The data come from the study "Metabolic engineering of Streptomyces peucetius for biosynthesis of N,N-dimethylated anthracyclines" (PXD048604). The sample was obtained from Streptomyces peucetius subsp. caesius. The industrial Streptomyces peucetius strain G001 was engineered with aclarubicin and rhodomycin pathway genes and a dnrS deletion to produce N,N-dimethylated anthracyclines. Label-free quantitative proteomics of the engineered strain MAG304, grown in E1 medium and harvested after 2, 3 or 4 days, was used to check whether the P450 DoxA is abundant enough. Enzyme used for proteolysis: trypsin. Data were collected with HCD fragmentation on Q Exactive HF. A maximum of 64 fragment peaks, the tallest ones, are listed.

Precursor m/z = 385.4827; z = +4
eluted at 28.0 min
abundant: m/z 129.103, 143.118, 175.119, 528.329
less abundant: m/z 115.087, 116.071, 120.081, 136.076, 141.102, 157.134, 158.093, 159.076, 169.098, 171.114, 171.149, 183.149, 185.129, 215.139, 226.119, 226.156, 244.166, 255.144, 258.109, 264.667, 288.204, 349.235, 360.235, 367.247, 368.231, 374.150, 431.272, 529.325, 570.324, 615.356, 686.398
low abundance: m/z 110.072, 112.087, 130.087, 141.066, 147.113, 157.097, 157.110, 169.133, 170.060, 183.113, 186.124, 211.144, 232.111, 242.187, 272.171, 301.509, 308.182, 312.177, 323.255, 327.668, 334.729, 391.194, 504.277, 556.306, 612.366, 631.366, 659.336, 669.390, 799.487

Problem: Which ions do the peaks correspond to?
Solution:
175.119 → y1 +R
360.235 → y3 +GK
431.272 → y4 +A
528.329 → y5 +P
264.667 → y5++
615.356 → y6 +S
308.182 → y6++
686.398 → y7 +A
799.487 → y8 +L
171.114 → b2 +AV
669.390 → b7
157.110 → y1-H2O
158.093 → y1-NH3
143.118 → a2
141.066 → internal AS-H2O
141.102 → internal PA-CO
157.134 → internal AL-CO
159.076 → internal AS
169.098 → internal PA
185.129 → internal AL
186.124 → internal GK
226.119 → internal PAG
242.187 → internal LK
258.109 → internal ADA
112.087 → immonium R-NH3

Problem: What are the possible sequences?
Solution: AVLKADAALASPAGKR - confident

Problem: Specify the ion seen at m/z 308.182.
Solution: m/z: 308.182 | Ion: y6++ | Description: the last 6 residues (SPAGKR), charge 2+